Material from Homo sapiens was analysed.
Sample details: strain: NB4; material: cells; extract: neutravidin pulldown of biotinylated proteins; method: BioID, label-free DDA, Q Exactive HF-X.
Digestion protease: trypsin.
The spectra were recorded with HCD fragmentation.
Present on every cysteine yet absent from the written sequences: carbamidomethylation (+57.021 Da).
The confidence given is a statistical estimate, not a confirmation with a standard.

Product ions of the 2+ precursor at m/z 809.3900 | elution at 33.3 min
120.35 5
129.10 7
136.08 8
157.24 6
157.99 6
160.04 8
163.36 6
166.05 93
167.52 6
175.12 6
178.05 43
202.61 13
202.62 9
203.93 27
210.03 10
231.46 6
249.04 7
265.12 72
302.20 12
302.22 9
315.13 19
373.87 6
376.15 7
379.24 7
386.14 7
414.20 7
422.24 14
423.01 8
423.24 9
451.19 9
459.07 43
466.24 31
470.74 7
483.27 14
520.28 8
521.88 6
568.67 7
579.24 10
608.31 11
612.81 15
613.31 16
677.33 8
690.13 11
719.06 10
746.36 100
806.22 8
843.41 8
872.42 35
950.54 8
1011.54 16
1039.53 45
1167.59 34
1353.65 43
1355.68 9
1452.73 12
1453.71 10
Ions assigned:
- y1, 166.05
- y2, 265.12
- y4, 451.19
- y5, 579.24
- y8, 872.42
- b6, 746.36
- b7, 843.41
- b8++, 470.74
- b9, 1039.53
- b9++, 520.28
- b10, 1167.59
- b11++, 612.81
- b12, 1353.65
- b12++, 677.33
- b13, 1452.73
- y3-H2O, 376.15
- a9, 1011.54
- int QGE, 315.13
- int VQGE, 414.20
- int PPVQ, 422.24
- int PPVQGE, 608.31
- Imm-Y, 136.08
- b11++ 13C, 613.31
Proposed peptides:
* RPQYSNPPVQGEVM[Oxidation] | 99%
Chemical formula: C69H108N20O23S | Calculated monoisotopic mass: 1616.7617 Da | Precursor error: +2.3 ppm | Matched intensity: 61% | Bond coverage: 8 of 13 | Source protein: Y-box-binding protein 1 (YBX1, P67809) | Residues: 205-218 | Species: Homo sapiens | Order not shown by the fragments: R1-N6